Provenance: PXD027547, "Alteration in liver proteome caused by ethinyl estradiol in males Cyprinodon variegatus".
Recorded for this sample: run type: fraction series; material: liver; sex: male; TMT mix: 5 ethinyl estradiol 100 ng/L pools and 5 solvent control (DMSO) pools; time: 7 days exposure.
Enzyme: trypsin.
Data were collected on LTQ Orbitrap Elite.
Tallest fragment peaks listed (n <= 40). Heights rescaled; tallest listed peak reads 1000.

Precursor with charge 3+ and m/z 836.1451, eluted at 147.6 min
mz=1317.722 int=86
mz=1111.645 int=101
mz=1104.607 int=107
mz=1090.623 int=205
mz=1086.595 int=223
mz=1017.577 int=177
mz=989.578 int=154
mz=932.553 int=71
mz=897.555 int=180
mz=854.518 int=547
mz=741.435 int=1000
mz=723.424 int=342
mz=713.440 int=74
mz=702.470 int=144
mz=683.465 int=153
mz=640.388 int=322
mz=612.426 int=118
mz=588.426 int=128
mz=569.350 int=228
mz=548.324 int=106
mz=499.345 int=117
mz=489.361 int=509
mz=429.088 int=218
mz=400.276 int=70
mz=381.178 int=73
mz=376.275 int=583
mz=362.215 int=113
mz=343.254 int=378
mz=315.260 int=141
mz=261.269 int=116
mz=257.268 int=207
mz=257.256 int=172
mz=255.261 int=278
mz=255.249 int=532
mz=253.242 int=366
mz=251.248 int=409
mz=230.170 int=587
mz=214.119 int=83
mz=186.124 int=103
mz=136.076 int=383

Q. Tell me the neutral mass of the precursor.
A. 2505.413 Da, where the mass equals 3 times (m/z − 1.00728).

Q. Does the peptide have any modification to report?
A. Yes - a TMT 6/10/11-plex tag on the N-terminus and a TMT 6/10/11-plex tag on K19.

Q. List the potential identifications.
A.
* [TMT6plex]-IPEATIYSVNVTGTENVIK[TMT6plex] (99%)

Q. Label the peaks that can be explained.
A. imm(Y) (136.076), internal VN-CO (186.124), internal VN (214.119), intact tag (230.170), a1 (315.260), b1 (343.254), y1 (376.275), y2 (489.361), b3 (569.350), y3 (588.426), b4 (640.388), y4 (702.470), a5 (713.440), b5-H2O (723.424), b5 (741.435), b6 (854.518), y6 (932.553), y7 (989.578), b7 (1017.577), b8-H2O (1086.595), y8 (1090.623), b8 (1104.607), b10 (1317.722)